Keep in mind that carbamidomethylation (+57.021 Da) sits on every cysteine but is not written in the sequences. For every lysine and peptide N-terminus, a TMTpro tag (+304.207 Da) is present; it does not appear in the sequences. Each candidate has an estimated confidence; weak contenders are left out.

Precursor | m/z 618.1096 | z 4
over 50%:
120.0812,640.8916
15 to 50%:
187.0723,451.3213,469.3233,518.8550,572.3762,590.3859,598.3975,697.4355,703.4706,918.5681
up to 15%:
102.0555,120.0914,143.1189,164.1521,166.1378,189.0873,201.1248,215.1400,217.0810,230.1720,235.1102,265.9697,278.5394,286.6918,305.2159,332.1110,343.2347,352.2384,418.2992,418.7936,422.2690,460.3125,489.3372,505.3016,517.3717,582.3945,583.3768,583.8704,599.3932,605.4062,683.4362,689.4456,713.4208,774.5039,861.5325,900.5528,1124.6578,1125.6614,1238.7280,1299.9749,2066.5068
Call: KVTVEDLFSEDFK (0.99)
PTMs: only the fixed ones; Formula: C95[13C]21H184N18[15N]6O33; Error: +4.4 ppm; Intensity explained: 53%; Bond coverage: 9 of 12; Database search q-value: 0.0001; Source protein: A-type potassium channel modulatory protein DPP6 (Dpp6, Q9Z218); Residues: 69-81; Observed mass: 2468.409 Da; Order taken from the database: K1-V2, F8-E10
Assignments:
  451.32 y1
  598.40 y2
  713.42 y3
  418.79 b2++
  469.32 b3++
  518.86 b4++
  583.38 b5++
  640.89 b6++
  697.44 b7++
  460.31 b3-H2O++
  189.09 SE-CO internal
  201.12 VT internal
  217.08 SE internal
  235.11 FS internal
  332.11 SED internal
  102.06 imm. E
  120.08 imm. F
  305.22 whole tag

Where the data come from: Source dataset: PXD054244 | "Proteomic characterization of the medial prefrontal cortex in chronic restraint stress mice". The sample derives from Mus musculus. Recorded for this sample: material: medial prefrontal cortex. Peptides were produced with trypsin as the protease. Data acquired on Orbitrap Fusion Lumos.